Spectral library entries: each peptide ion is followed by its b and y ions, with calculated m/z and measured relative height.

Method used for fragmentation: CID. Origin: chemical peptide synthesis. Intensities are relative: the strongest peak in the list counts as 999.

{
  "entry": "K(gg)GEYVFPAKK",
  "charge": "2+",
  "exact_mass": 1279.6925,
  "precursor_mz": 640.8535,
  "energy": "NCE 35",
  "peak_list": [[275.208, 100, "y2"], [300.167, 90, "b2"], [346.245, 50, "y3"], [429.209, 240, "b3"], [443.298, 999, "y4"], [491.274, 10, "y8²⁺"], [503.753, 20, "b8²⁺"], [519.785, 30, "y9²⁺"], [567.801, 80, "b9²⁺"], [590.366, 679, "y5"], [592.273, 180, "b4"], [689.434, 260, "y6"], [691.341, 480, "b5"], [838.409, 989, "b6"], [852.498, 370, "y7"], [935.462, 50, "b7"], [981.540, 240, "y8"], [1006.499, 180, "b8"], [1038.562, 150, "y9"], [1134.594, 140, "b9"]]
}

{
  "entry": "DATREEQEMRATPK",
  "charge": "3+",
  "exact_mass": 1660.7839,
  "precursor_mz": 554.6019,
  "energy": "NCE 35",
  "peak_list": [[187.071, 20, "b2"], [244.166, 110, "y2"], [288.119, 10, "b3"], [345.213, 10, "y3"], [351.656, 20, "b6²⁺"], [352.200, 320, "y6²⁺"], [415.686, 20, "b7²⁺"], [416.250, 30, "y4"], [444.220, 30, "b4"], [480.207, 20, "b8²⁺"], [480.750, 150, "y8²⁺"], [545.727, 100, "b9²⁺"], [572.352, 20, "y5"], [573.263, 60, "b5"], [609.793, 30, "y10²⁺"], [623.778, 80, "b10²⁺"], [659.296, 100, "b11²⁺"], [687.843, 370, "y11²⁺"], [702.305, 200, "b6"], [703.392, 70, "y6"], [709.820, 999, "b12²⁺"], [738.367, 60, "y12²⁺"], [758.346, 210, "b13²⁺"], [830.364, 40, "b7"], [832.435, 30, "y7"], [959.406, 220, "b8"], [960.493, 60, "y8"]]
}

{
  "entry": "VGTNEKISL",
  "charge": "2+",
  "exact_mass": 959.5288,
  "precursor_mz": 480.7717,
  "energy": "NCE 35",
  "peak_list": [[157.097, 42, "b2"], [219.134, 181, "y2"], [258.145, 138, "b3"], [315.166, 170, "b6²⁺"], [332.218, 11, "y3"], [352.203, 638, "y6²⁺"], [372.188, 138, "b4"], [402.727, 266, "y7²⁺"], [415.224, 999, "b8²⁺"], [460.313, 64, "y4"], [501.230, 21, "b5"], [589.356, 32, "y5"], [629.325, 117, "b6"], [703.398, 872, "y6"], [742.409, 351, "b7"], [829.441, 234, "b8"]]
}

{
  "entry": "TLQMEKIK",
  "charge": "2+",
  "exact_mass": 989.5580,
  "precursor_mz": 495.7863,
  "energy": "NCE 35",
  "peak_list": [[147.113, 30, "y1"], [215.139, 200, "b2"], [260.197, 70, "y2"], [343.198, 80, "b3"], [388.292, 450, "y3"], [422.733, 10, "b7²⁺"], [445.262, 140, "y7²⁺"], [474.238, 210, "b4"], [517.334, 120, "y4"], [603.281, 90, "b5"], [648.375, 509, "y5"], [731.376, 40, "b6"], [776.433, 999, "y6"], [844.460, 220, "b7"]]
}

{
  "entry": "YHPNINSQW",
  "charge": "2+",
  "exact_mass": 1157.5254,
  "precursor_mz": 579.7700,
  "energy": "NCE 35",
  "peak_list": [[205.097, 420, "y1"], [301.130, 200, "b2"], [313.158, 10, "b5²⁺"], [333.156, 80, "y2"], [370.180, 30, "b6²⁺"], [398.182, 20, "b3"], [413.696, 90, "b7²⁺"], [420.188, 110, "y3"], [477.725, 330, "b8²⁺"], [498.238, 20, "y8²⁺"], [512.225, 50, "b4"], [534.231, 160, "y4"], [625.309, 290, "b5"], [647.315, 20, "y5"], [739.352, 350, "b6"], [826.384, 170, "b7"], [858.410, 180, "y7"], [954.443, 999, "b8"]]
}

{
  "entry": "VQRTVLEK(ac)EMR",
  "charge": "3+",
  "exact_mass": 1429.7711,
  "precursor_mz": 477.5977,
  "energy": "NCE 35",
  "peak_list": [[175.119, 120, "y1"], [192.621, 10, "b3²⁺"], [228.134, 150, "b2"], [243.145, 110, "b4²⁺"], [292.679, 120, "b5²⁺"], [303.157, 210, "y4²⁺"], [306.159, 430, "y2"], [349.221, 440, "b6²⁺"], [367.679, 310, "y5²⁺"], [384.235, 130, "b3"], [413.743, 420, "b7²⁺"], [424.221, 749, "y6²⁺"], [435.202, 759, "y3"], [485.283, 130, "b4"], [498.795, 210, "b8²⁺"], [524.279, 40, "y8²⁺"], [563.317, 360, "b9²⁺"], [584.352, 629, "b5"], [602.329, 999, "y9²⁺"], [605.308, 819, "y4"], [628.837, 220, "b10²⁺"], [666.359, 939, "y10²⁺"], [697.436, 350, "b6"], [734.350, 879, "y5"], [826.478, 90, "b7"], [847.434, 260, "y6"], [996.584, 10, "b8"]]
}

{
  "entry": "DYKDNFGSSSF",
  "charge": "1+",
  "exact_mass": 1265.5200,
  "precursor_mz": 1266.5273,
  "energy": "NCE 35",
  "peak_list": [[407.193, 20, "b3"], [484.204, 20, "y5"], [522.219, 70, "b4"], [631.272, 100, "y6"], [636.262, 100, "b5"], [745.315, 90, "y7"], [783.331, 320, "b6"], [840.352, 110, "b7"], [860.342, 50, "y8"], [927.384, 180, "b8"], [988.437, 390, "y9"], [1014.416, 200, "b9"], [1101.448, 220, "b10"], [1151.500, 999, "y10"]]
}